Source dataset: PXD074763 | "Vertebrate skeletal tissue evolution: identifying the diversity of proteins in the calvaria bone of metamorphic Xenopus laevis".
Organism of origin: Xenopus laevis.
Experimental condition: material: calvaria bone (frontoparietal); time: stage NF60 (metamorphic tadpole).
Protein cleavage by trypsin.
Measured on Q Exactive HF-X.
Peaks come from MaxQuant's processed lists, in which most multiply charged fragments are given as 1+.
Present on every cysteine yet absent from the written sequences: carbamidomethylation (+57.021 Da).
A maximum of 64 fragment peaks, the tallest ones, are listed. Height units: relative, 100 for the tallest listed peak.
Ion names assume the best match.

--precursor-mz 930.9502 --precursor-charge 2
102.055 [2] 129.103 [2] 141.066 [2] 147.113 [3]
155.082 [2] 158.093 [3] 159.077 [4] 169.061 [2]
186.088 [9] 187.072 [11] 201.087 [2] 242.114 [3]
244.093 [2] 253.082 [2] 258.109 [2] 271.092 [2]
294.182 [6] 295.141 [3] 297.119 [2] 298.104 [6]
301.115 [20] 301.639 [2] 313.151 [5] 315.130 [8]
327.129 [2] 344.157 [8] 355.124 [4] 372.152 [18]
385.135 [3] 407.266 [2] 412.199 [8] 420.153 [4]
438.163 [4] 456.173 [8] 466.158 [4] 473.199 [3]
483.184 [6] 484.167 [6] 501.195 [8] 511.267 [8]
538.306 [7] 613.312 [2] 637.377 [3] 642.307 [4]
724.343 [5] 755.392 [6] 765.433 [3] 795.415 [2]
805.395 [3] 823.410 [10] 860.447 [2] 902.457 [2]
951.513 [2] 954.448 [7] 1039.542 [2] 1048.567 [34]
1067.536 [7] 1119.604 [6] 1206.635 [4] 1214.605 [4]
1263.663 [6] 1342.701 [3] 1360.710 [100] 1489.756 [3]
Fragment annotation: y1 147.11 | y2 294.18 | y3 407.27 | y4 538.31 | y5 637.38 | y6 765.43 | y7 951.51 | y8 1048.57 | y9 1119.60 | y10 1206.64 | y11 1263.66 | y12 1360.71 | y13 1489.76 | b2 187.07 | b3 301.12 | b4 372.15 | b5 501.20 | y1-18 129.10 | y12-18 1342.70 | b2-18 169.06 | b4-17 355.12 | b5-18 483.18 | b5-17 484.17 | a2 159.08 | a4 344.16 | a5 473.20 | internal-PG 155.08 | internal-NA-28 158.09 | internal-NA 186.09 | internal-AE 201.09 | internal-PGS 242.11 | internal-EN 244.09 | internal-ENA-18 297.12 | internal-PGSA 313.15 | internal-ENA 315.13 | internal-PWQ 412.20 | internal-PWQV 511.27 | internal-PWQVM 642.31 | internal-PWQVML 755.39 | imm E 102.06
Possible peptides:
  GENAEPGSAPWQVMLFK, very high
PTMs: none; Formula: C84H125N21O25S; Calculated mass: 1859.8876 Da; Matched intensity: 79%; Cleavages seen: 15 of 16; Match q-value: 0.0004; Residues whose order the peaks leave open: G1-E2